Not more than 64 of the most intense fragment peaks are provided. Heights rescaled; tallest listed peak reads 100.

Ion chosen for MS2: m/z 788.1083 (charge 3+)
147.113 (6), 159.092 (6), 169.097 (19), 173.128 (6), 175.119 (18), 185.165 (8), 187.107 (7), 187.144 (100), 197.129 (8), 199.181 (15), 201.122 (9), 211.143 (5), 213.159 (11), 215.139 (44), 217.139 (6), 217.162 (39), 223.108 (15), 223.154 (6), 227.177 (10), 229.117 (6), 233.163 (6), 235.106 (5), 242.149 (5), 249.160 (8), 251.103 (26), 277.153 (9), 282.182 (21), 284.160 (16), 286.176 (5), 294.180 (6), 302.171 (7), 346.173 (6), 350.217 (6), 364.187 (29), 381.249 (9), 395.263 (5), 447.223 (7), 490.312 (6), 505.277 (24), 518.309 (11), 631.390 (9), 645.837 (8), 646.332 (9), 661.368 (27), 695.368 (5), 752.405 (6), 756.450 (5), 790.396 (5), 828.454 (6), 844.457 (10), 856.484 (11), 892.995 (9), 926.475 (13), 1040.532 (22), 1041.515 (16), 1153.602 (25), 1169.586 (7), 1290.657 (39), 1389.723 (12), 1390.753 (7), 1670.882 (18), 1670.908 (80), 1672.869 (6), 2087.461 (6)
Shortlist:
1) TLSYLLPAIVHINHQPFLER as its M+1 isotope [fairly confident, 90%]
Modifications: none; Chemical formula: C111H173N29O28; Intensity explained: 73%; Backbone bonds with an ion: 10 of 19; Observed mass: 2361.303 Da (M+1 peak); Residues whose order the peaks leave open: T1-L2, Y4-L6, P7-I9, H14-Q15, P16-E19
Interpreted peaks: 169.10 (PA internal), 173.13 (LS-CO internal), 175.12 (y1), 185.17 (IV-CO internal), 187.14 (a2), 197.13 (b2-H2O), 199.18 (LL-CO internal), 201.12 (LS internal), 211.14 (LP internal), 213.16 (IV internal), 215.14 (b2), 223.11 (SY-CO internal), 227.18 (LL internal), 249.16 (YL-CO internal), 251.10 (SY internal), 277.15 (YL internal), 282.18 (LPA internal), 284.16 (b3-H2O), 302.17 (b3), 346.17 (LSY-H2O internal), 350.22 (IVH internal), 364.19 (LSY internal), 381.25 (PAIV internal), 395.26 (LLPA internal), 447.22 (b4-H2O), 518.31 (PAIVH internal), 631.39 (PAIVHI internal), 645.84 (y10++), 661.37 (y5), 695.37 (y11++), 926.48 (y7), 1040.53 (y8), 1153.60 (y9), 1290.66 (y10), 1389.72 (y11), 1670.91 (y14)

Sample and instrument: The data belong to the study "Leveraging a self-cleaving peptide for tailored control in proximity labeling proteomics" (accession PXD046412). Organism: Homo sapiens. The sample: material: cells; extract: streptavidin pull-down of biotinylated proteins. Proteins were digested with trypsin. Note that the instrument was Q Exactive HF. Charge deconvolution was applied to those fragments whose charge was readable.